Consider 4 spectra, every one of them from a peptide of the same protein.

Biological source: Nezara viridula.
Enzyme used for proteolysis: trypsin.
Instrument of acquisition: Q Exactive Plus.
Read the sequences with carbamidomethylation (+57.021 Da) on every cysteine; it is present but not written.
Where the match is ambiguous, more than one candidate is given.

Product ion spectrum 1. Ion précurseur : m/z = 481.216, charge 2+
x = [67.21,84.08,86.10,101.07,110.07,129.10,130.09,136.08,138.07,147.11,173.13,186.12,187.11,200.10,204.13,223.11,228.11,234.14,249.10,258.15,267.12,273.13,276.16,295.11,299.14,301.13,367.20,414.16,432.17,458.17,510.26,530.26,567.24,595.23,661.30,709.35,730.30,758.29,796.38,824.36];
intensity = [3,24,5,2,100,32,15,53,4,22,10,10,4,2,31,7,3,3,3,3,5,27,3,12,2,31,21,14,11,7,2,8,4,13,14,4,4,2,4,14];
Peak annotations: 147.11: y1; 204.13: y2; 367.20: y3; 530.26: y4; 661.30: y5; 824.36: y6; 301.13: b2; 432.17: b3; 595.23: b4; 758.29: b5; 129.10: y1-H2O; 130.09: y1-NH3; 186.12: y2-H2O; 187.11: y2-NH3; 414.16: b3-H2O; 273.13: a2; 567.24: a4; 730.30: a5; 267.12: int. YM-CO; 295.11: int. YM; 458.17: int. YMY; 84.08: Imm-K-NH3; 110.07: Imm-H; 136.08: Imm-Y
Candidate sequences:
1) HYMYYGK [99%]

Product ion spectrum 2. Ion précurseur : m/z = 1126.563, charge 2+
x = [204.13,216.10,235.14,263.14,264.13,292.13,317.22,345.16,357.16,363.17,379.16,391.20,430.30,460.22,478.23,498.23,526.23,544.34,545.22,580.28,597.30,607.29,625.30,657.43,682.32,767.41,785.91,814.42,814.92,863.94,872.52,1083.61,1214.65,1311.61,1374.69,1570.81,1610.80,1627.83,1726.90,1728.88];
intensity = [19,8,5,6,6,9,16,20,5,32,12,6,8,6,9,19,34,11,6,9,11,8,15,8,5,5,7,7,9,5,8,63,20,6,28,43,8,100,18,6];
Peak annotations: 204.13: y2; 317.22: y3; 430.30: y4; 544.34: y5; 657.43: y6; 872.52: y8; 1083.61: y10; 1214.65: y11; 1374.69: y12; 1570.81: y14; 785.91: y14(2+); 1627.83: y15; 814.42: y15(2+); 1726.90: y16; 363.17: b3; 526.23: b4; 625.30: b5; 682.32: b6; 1610.80: y15-NH3; 345.16: b3-H2O; 607.29: b5-H2O; 498.23: a4; 597.30: a5; 216.10: int. SQ; 235.14: int. YV-CO; 263.14: int. YV; 264.13: int. QY-CO; 292.13: int. QY; 357.16: int. PVC; 379.16: int. SQY; 391.20: int. QYV; 478.23: int. SQYV; 814.92: y15(2+) M+1
Candidate sequences:
1) FSQYVGPVCMPNSQLNLLGK [99%]

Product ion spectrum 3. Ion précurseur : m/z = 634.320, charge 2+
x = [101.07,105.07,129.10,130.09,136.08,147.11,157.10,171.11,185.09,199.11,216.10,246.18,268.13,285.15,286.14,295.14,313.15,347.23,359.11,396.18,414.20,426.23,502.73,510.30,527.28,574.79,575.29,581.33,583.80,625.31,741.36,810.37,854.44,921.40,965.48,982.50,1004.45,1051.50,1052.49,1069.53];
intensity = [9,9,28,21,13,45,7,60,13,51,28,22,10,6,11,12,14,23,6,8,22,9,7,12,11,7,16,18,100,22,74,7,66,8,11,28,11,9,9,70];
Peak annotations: 147.11: y1; 246.18: y2; 347.23: y3; 510.30: y4; 581.33: y5; 741.36: y6; 854.44: y7; 982.50: y8; 1069.53: y9; 583.80: y10(2+); 199.11: b2; 286.14: b3; 414.20: b4; 527.28: b5; 129.10: y1-H2O; 130.09: y1-NH3; 965.48: y8-NH3; 574.79: y10-H2O(2+); 575.29: y10-NH3(2+); 268.13: b3-H2O; 396.18: b4-H2O; 1004.45: b9-H2O; 171.11: a2; 625.31: parent-H2O(2+); 157.10: int. PS-CO; 185.09: int. PS; 216.10: int. SQ; 295.14: int. PSQ-H2O; 313.15: int. PSQ; 426.23: int. PSQL; 101.07: Imm-Q; 136.08: Imm-Y
Candidate sequences:
1) TPSQLCAYTVK [99%]

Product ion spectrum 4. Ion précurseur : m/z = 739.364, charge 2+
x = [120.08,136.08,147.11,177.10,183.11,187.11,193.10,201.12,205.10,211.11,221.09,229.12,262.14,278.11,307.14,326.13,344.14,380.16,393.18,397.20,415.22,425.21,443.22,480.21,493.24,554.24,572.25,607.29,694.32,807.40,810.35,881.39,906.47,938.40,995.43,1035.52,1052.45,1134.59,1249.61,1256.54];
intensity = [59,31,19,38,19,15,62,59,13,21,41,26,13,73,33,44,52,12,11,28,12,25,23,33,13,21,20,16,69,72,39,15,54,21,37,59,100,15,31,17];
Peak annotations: 147.11: y1; 307.14: y2; 493.24: y4; 607.29: y5; 694.32: y6; 807.40: y7; 906.47: y8; 1035.52: y9; 1134.59: y10; 1249.61: y11; 229.12: b2; 344.14: b3; 443.22: b4; 572.25: b5; 211.11: b2-H2O; 326.13: b3-H2O; 425.21: b4-H2O; 554.24: b5-H2O; 201.12: a2; 415.22: a4; 187.11: int. SV
Candidate sequences:
1) EVDVEVISNSVCK [99%]
Likely also present: GYGFGGGAGCLSMDK, 2+, precursor 738.82. Ions: 221.09: b2; 262.14: y2; 278.11: b3; 393.18: y3; 480.21: y4; 810.35: y7; 881.39: y8; 938.40: y9; 995.43: y10; 1052.45: y11; 1256.54: y13

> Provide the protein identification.
Peptidase S1 domain-containing protein (NEZAVI_LOCUS15962, A0A9P0HUC2).

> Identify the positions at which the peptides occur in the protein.
HYMYYGK (92-98), FSQYVGPVCMPNSQLNLLGK (139-158), EVDVEVISNSVCK (179-191), TPSQLCAYTVK (199-209).

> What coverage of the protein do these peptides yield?
Coverage: 51 of 304 residues, 17%.